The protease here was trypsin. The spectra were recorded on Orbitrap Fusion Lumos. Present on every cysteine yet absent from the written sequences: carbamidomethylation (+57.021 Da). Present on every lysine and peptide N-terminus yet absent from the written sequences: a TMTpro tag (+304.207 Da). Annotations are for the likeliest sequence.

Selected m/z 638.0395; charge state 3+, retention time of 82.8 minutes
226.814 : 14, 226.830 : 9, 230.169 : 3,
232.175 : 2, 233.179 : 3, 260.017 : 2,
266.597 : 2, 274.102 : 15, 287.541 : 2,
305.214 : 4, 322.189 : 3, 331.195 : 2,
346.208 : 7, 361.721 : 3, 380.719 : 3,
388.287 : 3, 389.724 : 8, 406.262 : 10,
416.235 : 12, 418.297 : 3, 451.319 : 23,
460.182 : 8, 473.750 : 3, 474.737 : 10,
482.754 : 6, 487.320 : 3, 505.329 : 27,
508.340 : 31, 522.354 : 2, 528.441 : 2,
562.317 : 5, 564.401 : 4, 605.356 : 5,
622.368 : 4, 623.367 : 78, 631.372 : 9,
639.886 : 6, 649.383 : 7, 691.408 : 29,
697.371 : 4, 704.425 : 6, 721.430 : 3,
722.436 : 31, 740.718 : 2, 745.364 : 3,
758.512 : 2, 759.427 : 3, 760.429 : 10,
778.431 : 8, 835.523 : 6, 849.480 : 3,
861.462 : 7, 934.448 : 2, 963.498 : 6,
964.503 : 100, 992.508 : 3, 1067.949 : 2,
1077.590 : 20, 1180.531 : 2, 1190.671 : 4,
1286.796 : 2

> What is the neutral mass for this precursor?
It is 1911.097 Da, since (m/z − 1.00728) × 3 gives that value.

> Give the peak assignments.
964.503 (b6) | 623.367 (y3) | 722.436 (y4) | 508.340 (y2) | 691.408 (b3) | 505.329 (b2) | 451.319 (y1) | 1077.590 (b7) | 274.102 (int. SAD) | 406.262 (b1) | 760.429 (b4-H2O) | 460.182 (int. WSAD) | 704.425 (y4-H2O) | 835.523 (y5) | 605.356 (y3-H2O) | 305.214 (tag ion) | 1190.671 (b8) | 849.480 (b5) | 361.721 (y4 2+) | 487.320 (b2-H2O)

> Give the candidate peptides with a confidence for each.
{"TVWSADLLVN[Deamidated]GK": 0.99}